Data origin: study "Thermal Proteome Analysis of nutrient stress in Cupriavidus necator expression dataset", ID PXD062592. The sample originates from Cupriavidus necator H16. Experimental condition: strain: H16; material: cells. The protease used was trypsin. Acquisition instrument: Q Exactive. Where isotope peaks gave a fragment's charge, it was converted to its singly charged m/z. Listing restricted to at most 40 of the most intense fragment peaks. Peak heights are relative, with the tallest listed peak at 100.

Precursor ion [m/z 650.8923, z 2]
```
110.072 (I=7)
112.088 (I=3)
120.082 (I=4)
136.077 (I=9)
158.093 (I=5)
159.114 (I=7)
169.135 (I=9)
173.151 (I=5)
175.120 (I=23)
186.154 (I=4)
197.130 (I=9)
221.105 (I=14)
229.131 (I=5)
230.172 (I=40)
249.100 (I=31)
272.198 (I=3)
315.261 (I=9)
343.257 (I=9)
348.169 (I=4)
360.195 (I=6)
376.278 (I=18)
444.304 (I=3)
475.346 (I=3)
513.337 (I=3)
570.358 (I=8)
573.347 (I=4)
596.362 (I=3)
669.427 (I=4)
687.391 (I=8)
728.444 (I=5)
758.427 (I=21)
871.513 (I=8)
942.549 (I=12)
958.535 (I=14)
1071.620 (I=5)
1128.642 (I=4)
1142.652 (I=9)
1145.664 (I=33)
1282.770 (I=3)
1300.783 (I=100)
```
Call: [+229.1629]-ITENALAIAR 99%
Modifications: a TMT 6/10/11-plex tag on the N-terminus
Explained intensity: 57%
Cleavages seen: 8 of 9
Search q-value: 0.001
Source protein: Aminotransferase class I/II-fold pyridoxal phosphate-dependent enzyme (metY2, Q0JZ13)
Location: 294-303
Protein's organism: Cupriavidus necator
Fragment assignments:
m/z 112.088: R-NH3 immonium
m/z 158.093: y(1)-NH3
m/z 175.120: y(1)
m/z 229.131: y(2)-NH3
m/z 230.172: tag ion
m/z 315.261: a(1)
m/z 343.257: b(1)
m/z 444.304: b(2)
m/z 573.347: b(3)
m/z 687.391: b(4)
m/z 728.444: y(7)
m/z 758.427: b(5)
m/z 871.513: b(6)
m/z 942.549: b(7)
m/z 958.535: y(9)
m/z 1300.783: parent